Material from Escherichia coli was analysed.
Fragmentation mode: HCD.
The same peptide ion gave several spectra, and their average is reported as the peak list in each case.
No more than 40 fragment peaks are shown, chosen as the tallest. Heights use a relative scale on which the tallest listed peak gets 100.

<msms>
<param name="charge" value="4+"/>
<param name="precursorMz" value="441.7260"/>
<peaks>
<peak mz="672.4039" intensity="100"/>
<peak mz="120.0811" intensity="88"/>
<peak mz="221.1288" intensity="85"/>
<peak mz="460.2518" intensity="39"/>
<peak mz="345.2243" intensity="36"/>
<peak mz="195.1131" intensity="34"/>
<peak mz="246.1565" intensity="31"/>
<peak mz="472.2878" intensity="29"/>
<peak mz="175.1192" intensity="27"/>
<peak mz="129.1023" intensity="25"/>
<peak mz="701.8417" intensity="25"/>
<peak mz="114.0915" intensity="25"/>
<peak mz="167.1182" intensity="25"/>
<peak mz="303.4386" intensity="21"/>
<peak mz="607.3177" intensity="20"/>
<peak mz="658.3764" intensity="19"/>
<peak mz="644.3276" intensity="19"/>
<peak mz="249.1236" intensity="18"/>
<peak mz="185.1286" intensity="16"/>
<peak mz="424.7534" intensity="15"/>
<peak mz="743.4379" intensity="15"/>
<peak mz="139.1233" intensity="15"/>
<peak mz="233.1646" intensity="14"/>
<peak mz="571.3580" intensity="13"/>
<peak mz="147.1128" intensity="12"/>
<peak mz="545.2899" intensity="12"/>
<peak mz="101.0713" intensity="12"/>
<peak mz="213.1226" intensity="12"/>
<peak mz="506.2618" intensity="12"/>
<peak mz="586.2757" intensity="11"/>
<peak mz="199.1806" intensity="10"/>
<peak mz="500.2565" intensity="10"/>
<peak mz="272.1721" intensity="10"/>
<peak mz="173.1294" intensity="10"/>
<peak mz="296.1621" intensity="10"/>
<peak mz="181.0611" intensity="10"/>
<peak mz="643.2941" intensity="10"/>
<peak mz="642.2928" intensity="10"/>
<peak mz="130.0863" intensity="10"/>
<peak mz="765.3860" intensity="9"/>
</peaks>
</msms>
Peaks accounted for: 175.12 (y1), 246.16 (y2), 345.22 (y3), 460.25 (y4), 607.32 (y5), 765.39 (y7), 644.33 (y11(2+)), 701.84 (y12(2+)), 249.12 (b2), 500.26 (b8(2+)), 221.13 (a2), 101.07 (imm Q), 120.08 (imm F)
Sequence: TFLDTRHQGTFDVAR
Match probability: 99%
Not ruled out: -
Modified residues: none
Chemical formula: C77H118N24O24
Monoisotopic mass: 1762.8751 Da
Protein match: Periplasmic oligopeptide-binding protein OppA (oppA, P23843)
Protein positions: 425-439
Protein's organism: Escherichia coli